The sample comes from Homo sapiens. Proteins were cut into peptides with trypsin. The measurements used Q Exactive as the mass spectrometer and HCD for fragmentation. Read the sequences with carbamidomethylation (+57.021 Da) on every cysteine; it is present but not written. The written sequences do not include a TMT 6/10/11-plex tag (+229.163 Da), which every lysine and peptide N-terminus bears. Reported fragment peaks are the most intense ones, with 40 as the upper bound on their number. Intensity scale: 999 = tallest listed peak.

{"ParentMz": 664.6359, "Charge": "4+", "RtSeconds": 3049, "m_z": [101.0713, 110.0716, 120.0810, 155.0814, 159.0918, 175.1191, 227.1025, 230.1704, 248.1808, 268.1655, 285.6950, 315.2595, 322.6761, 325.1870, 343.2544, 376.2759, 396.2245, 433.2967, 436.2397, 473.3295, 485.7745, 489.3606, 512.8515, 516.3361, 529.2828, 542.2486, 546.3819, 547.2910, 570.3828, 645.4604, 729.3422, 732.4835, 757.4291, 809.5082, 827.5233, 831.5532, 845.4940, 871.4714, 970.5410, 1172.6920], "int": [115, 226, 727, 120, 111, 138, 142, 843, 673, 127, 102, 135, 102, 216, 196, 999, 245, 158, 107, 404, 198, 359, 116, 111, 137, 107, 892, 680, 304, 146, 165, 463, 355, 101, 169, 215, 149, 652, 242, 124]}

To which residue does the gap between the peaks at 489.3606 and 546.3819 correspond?
Between the peaks lies a gap of 57.0213, matching glycine (G), for which the residue mass is 57.0215.

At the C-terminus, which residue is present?
Lysine, i.e. K.

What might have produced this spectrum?
  DTTPLNVLCSPGIQVVSVGIK (high)

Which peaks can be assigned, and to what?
{"376.28": "y1", "489.36": "y2", "546.38": "y3", "732.48": "y5", "831.55": "y6", "547.29": "b3", "757.43": "b5", "871.47": "b6", "970.54": "b7", "529.28": "b3-H2O", "155.08": "int PG", "268.17": "int PGI", "325.19": "int PLN", "396.22": "int PGIQ", "101.07": "immonium Q", "230.17": "cleaved tag"}

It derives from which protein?
Collagen alpha-1(VI) chain (COL6A1, P12109), residues 737 to 757.

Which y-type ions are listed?
y1, y2, y3, y5 and y6.